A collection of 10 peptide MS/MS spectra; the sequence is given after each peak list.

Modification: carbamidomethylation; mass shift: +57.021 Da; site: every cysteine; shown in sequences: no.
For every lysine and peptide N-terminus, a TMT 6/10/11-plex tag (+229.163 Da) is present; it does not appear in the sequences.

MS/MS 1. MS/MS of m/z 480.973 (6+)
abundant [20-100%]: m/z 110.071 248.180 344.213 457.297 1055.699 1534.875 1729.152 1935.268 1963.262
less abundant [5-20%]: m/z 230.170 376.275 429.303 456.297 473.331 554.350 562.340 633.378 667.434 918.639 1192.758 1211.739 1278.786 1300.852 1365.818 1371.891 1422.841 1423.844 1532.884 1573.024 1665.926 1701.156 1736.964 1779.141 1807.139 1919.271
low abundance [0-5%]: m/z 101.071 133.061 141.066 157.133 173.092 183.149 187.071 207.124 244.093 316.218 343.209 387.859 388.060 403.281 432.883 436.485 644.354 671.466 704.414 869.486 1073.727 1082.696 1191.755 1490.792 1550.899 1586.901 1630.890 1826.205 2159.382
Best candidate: KKEVAGAKPHITAAEGK (prob. 0.99)
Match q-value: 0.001
Source protein: MICOS complex subunit MIC60 (IMMT, Q16891)
Identified fragments: 376.275 y1, 562.340 y3, 633.378 y4, 704.414 y5, 1073.727 b3, 1300.852 b6, 1371.891 b7, 1729.152 b8, 1826.205 b9, 1963.262 b10, 2159.382 b12-H2O, 1701.156 a8, 1935.268 a10, 110.071 imm. H, 230.170 whole tag

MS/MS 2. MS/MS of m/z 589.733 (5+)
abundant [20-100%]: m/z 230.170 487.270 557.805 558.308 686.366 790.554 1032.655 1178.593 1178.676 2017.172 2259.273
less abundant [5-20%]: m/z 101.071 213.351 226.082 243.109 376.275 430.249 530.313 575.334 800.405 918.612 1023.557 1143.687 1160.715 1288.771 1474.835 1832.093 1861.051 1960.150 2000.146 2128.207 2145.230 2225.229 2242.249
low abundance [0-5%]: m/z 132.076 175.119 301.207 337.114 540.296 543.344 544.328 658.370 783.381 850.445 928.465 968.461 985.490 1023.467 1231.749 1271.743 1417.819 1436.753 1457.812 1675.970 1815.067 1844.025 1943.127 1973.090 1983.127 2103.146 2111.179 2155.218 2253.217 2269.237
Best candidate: AEGAQNQGQKGEGAQNQGKK (prob. 0.99)
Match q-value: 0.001
Source protein: Ribosome-binding protein 1 (RRBP1, Q9P2E9)
Identified fragments: 376.275 y1, 790.554 y3, 918.612 y4, 1032.655 y5, 1160.715 y6, 1231.749 y7, 1288.771 y8, 1417.819 y9, 1474.835 y10, 1832.093 y11, 1960.150 y12, 2017.172 y13, 2145.230 y14, 2259.273 y15, 301.207 b1, 430.249 b2, 487.270 b3, 558.308 b4, 686.366 b5, 800.405 b6, 928.465 b7, 985.490 b8, 1143.687 y6-NH3, 1271.743 y8-NH3, 1457.812 y10-NH3, 1815.067 y11-NH3, 1943.127 y12-NH3, 2000.146 y13-NH3, 2128.207 y14-NH3, 2242.249 y15-NH3, 540.296 b4-H2O, 783.381 b6-NH3, 968.461 b8-NH3, 530.313 a4, 658.370 a5, 243.109 int QN, 543.344 int GQK, 544.328 int KGE, 101.071 imm. Q, 230.170 whole tag

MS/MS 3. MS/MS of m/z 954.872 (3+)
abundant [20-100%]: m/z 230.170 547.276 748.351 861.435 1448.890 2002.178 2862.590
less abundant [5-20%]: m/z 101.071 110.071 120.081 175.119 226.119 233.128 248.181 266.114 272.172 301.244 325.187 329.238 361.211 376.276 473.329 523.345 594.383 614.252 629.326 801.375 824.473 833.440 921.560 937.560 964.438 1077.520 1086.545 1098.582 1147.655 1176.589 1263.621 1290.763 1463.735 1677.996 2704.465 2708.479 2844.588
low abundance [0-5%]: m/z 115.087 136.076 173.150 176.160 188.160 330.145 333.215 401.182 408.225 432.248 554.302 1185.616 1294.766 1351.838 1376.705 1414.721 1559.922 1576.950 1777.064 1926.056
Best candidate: MADSGGLPQVTQPGKLTEAFK (prob. 0.99)
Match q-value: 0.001
Source protein: Protein NDRG4 (NDRG4, Q9ULP0)
Identified fragments: 376.276 y1, 523.345 y2, 594.383 y3, 824.473 y5, 937.560 y6, 1351.838 y8, 1448.890 y9, 1576.950 y10, 1677.996 y11, 1777.064 y12, 2002.178 y14, 361.211 b1, 432.248 b2, 547.276 b3, 748.351 b6, 861.435 b7, 1086.545 b9, 1185.616 b10, 1414.721 b12, 1926.056 b15, 1559.922 y10-NH3, 333.215 a1, 833.440 a7, 2862.590 precursor, 325.187 int PQV, 101.071 imm. Q, 120.081 imm. F, 230.170 whole tag

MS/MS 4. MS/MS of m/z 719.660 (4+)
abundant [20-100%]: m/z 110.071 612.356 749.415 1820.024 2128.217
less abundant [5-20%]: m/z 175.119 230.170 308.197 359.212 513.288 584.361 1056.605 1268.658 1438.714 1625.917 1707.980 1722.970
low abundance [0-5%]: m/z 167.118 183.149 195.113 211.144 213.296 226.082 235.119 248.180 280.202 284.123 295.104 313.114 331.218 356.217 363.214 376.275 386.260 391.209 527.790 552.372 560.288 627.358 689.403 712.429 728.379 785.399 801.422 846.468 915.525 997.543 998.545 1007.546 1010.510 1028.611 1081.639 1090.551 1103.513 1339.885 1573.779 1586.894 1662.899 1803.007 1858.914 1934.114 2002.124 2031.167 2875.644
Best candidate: EPGVHPPIPPKPSSPVSSPNQLR (prob. 0.99)
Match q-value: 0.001
Source protein: Sciellin (SCEL, O95171)
Identified fragments: 175.119 y1, 627.358 y5, 801.422 y7, 997.543 y9, 1268.658 y12, 1625.917 y13, 1722.970 y14, 1820.024 y15, 359.212 b1, 513.288 b3, 612.356 b4, 749.415 b5, 846.468 b6, 1056.605 b8, 1803.007 y15-NH3, 331.218 a1, 584.361 a4, 1028.611 a8, 167.118 int PP-CO, 183.149 int PI-CO, 195.113 int PP, 211.144 int PI, 235.119 int HP, 308.197 int PPI, 391.209 int PGVH, 552.372 int PPK, 110.071 imm. H, 230.170 whole tag

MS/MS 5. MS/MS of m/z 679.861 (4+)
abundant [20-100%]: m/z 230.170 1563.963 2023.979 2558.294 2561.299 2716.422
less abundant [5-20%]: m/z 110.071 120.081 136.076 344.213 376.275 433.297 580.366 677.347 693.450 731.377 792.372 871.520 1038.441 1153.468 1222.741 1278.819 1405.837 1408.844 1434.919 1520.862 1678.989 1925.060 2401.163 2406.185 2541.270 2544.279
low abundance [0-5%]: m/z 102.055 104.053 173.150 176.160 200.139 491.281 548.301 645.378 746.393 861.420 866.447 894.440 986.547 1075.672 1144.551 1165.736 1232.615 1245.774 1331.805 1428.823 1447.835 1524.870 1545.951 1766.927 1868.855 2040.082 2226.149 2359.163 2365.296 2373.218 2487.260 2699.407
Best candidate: NFGEDMDDERLKDLFGK (prob. 0.99)
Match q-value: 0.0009
Identified fragments: 376.275 y1, 433.297 y2, 580.366 y3, 693.450 y4, 1165.736 y6, 1278.819 y7, 1434.919 y8, 1563.963 y9, 1678.989 y10, 1925.060 y12, 2040.082 y13, 2226.149 y15, 2373.218 y16, 344.213 b1, 491.281 b2, 548.301 b3, 677.347 b4, 792.372 b5, 1038.441 b7, 1153.468 b8, 2023.979 b13, 1545.951 y9-H2O, 2716.422 precursor, 102.055 imm. E, 104.053 imm. M, 120.081 imm. F, 230.170 whole tag

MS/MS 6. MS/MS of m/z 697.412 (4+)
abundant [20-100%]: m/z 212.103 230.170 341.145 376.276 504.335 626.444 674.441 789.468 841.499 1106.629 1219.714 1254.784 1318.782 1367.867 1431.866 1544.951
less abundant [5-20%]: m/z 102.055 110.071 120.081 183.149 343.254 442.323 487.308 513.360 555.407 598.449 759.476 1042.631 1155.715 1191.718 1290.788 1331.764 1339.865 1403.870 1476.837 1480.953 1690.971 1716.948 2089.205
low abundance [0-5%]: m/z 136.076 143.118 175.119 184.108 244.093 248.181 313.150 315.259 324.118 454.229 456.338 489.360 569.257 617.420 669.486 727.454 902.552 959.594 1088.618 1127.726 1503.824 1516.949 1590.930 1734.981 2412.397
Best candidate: GKDLSM[Oxidation]IVLLPNEIDGLQK (prob. 0.99)
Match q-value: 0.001
Identified fragments: 376.276 y1, 504.335 y2, 617.420 y3, 674.441 y4, 789.468 y5, 902.552 y6, 759.476 b3, 959.594 b5, 1106.629 b6, 1219.714 b7, 1318.782 b8, 1431.866 b9, 1544.951 b10, 487.308 y2-NH3, 626.444 b2-H2O, 1042.631 b6-CH4SO, 1088.618 b6-H2O, 1155.715 b7-CH4SO, 1254.784 b8-CH4SO, 1367.867 b9-CH4SO, 1480.953 b10-CH4SO, 1191.718 a7, 1290.788 a8, 1403.870 a9, 1516.949 a10, 184.108 int PN-CO, 212.103 int PN, 244.093 int NE, 341.145 int PNE, 454.229 int LPNE, 569.257 int PNEID, 102.055 imm. E, 230.170 whole tag

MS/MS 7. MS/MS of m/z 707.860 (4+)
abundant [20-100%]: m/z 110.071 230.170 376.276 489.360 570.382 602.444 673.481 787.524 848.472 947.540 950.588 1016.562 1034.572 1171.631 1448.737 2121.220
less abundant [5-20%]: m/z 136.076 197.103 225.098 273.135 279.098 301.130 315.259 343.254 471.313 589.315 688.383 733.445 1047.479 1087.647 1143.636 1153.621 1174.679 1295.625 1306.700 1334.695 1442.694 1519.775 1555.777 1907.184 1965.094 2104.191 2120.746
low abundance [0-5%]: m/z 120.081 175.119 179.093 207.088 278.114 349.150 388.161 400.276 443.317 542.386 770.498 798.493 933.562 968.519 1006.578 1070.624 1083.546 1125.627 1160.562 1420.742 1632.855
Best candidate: TSGNVEDDLIIFPDDCEFKR (prob. 0.90)
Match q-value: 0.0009
Source protein: Proteasomal ubiquitin receptor ADRM1 (ADRM1, Q16186)
Identified fragments: 175.119 y1, 968.519 y5, 1083.546 y6, 1295.625 y8, 1442.694 y9, 1555.777 y10, 589.315 b4, 688.383 b5, 1047.479 b8, 1160.562 b9, 120.081 imm. F, 230.170 whole tag

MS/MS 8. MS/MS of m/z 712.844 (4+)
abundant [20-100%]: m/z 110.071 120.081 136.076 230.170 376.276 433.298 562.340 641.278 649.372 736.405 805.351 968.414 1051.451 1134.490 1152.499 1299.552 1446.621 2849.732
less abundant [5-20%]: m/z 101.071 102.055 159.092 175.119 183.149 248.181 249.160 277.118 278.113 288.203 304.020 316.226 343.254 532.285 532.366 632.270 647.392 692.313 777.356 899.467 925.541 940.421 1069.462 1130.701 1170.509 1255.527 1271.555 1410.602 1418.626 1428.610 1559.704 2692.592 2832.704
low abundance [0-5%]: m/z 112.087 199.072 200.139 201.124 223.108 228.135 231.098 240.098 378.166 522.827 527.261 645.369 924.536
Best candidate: CHDYYTTEFLYNLYSSEGK (prob. 0.99)
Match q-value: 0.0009
Source protein: ATP-dependent 6-phosphofructokinase, liver type (PFKL, P17858)
Identified fragments: 376.276 y1, 433.298 y2, 562.340 y3, 649.372 y4, 736.405 y5, 899.467 y6, 527.261 b2, 805.351 b4, 968.414 b5, 1069.462 b6, 1170.509 b7, 1299.552 b8, 1446.621 b9, 1559.704 b10, 1051.451 b6-H2O, 1152.499 b7-H2O, 641.278 b8-H2O++, 1428.610 b9-H2O, 777.356 a4, 940.421 a5, 1271.555 a8, 1418.626 a9, 200.139 int NL-CO, 228.135 int NL, 231.098 int TE, 277.118 int EF, 278.113 int YN, 378.166 int TEF, 102.055 imm. E, 110.071 imm. H, 120.081 imm. F, 136.076 imm. Y, 230.170 whole tag

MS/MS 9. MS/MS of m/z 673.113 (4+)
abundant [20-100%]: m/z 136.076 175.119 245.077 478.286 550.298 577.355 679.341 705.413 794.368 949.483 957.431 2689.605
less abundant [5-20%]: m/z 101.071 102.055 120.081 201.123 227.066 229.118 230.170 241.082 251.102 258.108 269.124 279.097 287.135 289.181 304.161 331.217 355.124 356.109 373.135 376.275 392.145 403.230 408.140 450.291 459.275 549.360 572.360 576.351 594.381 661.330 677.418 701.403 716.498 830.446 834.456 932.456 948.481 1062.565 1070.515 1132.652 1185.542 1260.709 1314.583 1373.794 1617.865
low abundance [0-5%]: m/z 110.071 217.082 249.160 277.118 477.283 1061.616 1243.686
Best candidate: TQLEELEDELQATEDAKLR (prob. 0.90)
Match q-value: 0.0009
Identified fragments: 175.119 y1, 716.498 y4, 1061.616 y7, 1132.652 y8, 1260.709 y9, 1373.794 y10, 1617.865 y12, 331.217 b1, 459.275 b2, 572.360 b3, 701.403 b4, 830.446 b5, 1243.686 y9-NH3, 101.071 imm. Q, 102.055 imm. E, 230.170 whole tag

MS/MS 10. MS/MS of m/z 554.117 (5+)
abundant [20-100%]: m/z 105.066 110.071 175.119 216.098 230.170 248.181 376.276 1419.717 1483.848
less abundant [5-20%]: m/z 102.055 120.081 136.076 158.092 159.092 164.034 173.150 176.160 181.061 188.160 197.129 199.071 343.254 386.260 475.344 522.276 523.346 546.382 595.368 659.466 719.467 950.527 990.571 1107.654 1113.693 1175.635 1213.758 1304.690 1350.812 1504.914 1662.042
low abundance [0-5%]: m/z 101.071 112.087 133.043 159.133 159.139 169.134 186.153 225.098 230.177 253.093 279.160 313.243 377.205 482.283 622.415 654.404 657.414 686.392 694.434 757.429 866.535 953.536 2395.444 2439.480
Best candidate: IVDEAVKHCPTVQHVLVAHR (prob. 0.90)
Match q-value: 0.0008
Source protein: Acetyl-coenzyme A synthetase 2-like, mitochondrial (ACSS1, Q9NUB1)
Identified fragments: 175.119 y1, 482.283 y4, 595.368 y5, 694.434 y6, 343.254 b1, 686.392 b4, 757.429 b5, 1213.758 b7, 1350.812 b8, 158.092 y1-NH3, 657.414 int EAVK, 101.071 imm. Q, 102.055 imm. E, 110.071 imm. H, 112.087 imm. R-NH3, 133.043 imm. C(cam), 230.170 whole tag

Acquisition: The sample material stems from Homo sapiens. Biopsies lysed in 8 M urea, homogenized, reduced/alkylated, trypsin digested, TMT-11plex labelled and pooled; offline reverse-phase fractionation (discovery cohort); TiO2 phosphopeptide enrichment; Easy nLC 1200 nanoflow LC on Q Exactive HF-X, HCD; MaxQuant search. The digestion used trypsin. Acquired on Q Exactive HF-X. Fragments with a clear isotope pattern were recalculated as singly charged ions.